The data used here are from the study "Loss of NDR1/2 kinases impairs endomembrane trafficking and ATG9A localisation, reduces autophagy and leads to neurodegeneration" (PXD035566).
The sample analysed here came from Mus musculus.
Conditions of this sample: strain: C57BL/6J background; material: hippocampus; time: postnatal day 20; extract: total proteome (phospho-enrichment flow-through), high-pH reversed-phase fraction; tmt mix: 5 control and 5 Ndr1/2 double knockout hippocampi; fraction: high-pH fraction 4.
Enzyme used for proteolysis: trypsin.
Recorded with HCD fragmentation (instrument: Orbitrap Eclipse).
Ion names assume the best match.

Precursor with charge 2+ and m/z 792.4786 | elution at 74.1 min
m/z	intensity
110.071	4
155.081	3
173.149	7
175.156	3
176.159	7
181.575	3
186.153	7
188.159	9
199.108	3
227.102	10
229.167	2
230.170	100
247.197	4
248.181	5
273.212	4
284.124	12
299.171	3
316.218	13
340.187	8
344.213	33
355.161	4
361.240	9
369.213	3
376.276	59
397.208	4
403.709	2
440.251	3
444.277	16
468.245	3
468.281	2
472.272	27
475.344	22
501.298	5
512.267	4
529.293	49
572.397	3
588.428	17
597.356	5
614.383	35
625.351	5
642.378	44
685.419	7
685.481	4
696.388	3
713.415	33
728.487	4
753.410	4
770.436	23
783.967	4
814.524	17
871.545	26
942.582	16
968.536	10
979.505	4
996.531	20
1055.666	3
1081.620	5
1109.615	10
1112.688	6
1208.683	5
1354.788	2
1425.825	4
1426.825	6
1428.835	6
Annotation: 376.276 = y1 +K[TMT6plex]; 475.344 = y2 +V; 588.428 = y3 +L; 814.524 = y5 +PE; 871.545 = y6 +G; 942.582 = y7 +A; 1055.666 = y8 +L; 1112.688 = y9 +G; 344.213 = b1 +[TMT6plex]-N; 472.272 = b2 +Q; 529.293 = b3 +G; 642.378 = b4 +L; 713.415 = b5 +A; 770.436 = b6 +G; 996.531 = b8 +PE; 1109.615 = b9 +L; 1208.683 = b10 +V; 512.267 = b3-NH3; 625.351 = b4-NH3; 696.388 = b5-NH3; 753.410 = b6-NH3; 979.505 = b8-NH3; 316.218 = a1; 444.277 = a2; 501.298 = a3; 614.383 = a4; 685.419 = a5; 968.536 = a8; 1081.620 = a9; 783.967 = prec-NH3^2; 155.081 = internal-GP; 199.108 = internal-PE-CO; 227.102 = internal-PE; 284.124 = internal-GPE; 299.171 = internal-QGL; 340.187 = internal-PEL; 355.161 = internal-AGPE; 397.208 = internal-GPEL; 230.170 = cleaved tag
Call: [TMT6plex]-NQGLAGPELVK[TMT6plex]
Reliability: 0.99
Modifications: a TMT 6/10/11-plex tag on the N-terminus and a TMT 6/10/11-plex tag on K11
Mass error: -1.4 ppm
Intensity explained: 86%
Protein: Microtubule-associated protein 6 (Map6, Q7TSJ2)
Taxon: Mus musculus
Residues the ladder does not order: P7-E8